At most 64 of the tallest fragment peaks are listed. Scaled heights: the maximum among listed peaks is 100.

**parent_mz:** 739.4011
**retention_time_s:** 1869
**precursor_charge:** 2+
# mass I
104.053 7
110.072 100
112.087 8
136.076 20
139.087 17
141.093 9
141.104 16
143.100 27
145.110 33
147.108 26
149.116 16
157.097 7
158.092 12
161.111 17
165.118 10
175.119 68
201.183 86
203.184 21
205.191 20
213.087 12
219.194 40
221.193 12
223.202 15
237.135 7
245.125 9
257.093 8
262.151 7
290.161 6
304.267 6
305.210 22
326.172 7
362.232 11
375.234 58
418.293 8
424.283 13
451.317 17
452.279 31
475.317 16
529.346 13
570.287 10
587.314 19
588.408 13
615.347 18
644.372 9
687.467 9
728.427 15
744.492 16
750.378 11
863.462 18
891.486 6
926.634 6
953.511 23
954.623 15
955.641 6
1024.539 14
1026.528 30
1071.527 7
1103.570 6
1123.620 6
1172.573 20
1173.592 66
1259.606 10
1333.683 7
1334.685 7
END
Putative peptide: [+304.2054]-FYLYPDISR
Est. probability: 0.99
Molecular formula: C64[13C]7H104N15[15N]O18; Monoisotopic mass: 1476.7920 Da; Precursor error: -2.9 ppm; Bonds covered: 7 of 8; Source protein: Transporter (A0A3Q1ENA1); Species: Acanthochromis polyacanthus
What each peak is: 175.119 -> y1 | 262.151 -> y2 | 375.234 -> y3 | 587.314 -> y5 | 750.378 -> y6 | 863.462 -> y7 | 1026.528 -> y8 | 452.279 -> b1 | 615.347 -> b2 | 728.427 -> b3 | 891.486 -> b4 | 1103.570 -> b6 | 158.092 -> y1-NH3 | 245.125 -> y2-NH3 | 570.287 -> y5-NH3 | 424.283 -> a1 | 326.172 -> internal PDI | 112.087 -> immonium R-NH3 | 136.076 -> immonium Y | 305.210 -> tag ion
Probable co-eluting peptide: [+304.2054]-GLIVGPIHVAPPDDAVALR (3+), giving 475.317 -> b2 | 529.346 -> y5 | 644.372 -> y6 | 687.467 -> b4 | 744.492 -> b5 | 953.511 -> y9 | 954.623 -> b7 | 1024.539 -> y10

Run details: In terms of species, the sample is from Acanthochromis polyacanthus. Recorded for this sample: material: whole brain; time: juvenile, 5 weeks old; extract: protein, tryptic peptides, SCX fractionated; mixed channels: control and elevated CO2 (short-term, long-term, inter-generational) for sensitive and tolerant parental phenotypes. Digestion protease: trypsin. Which instrument? Q Exactive HF.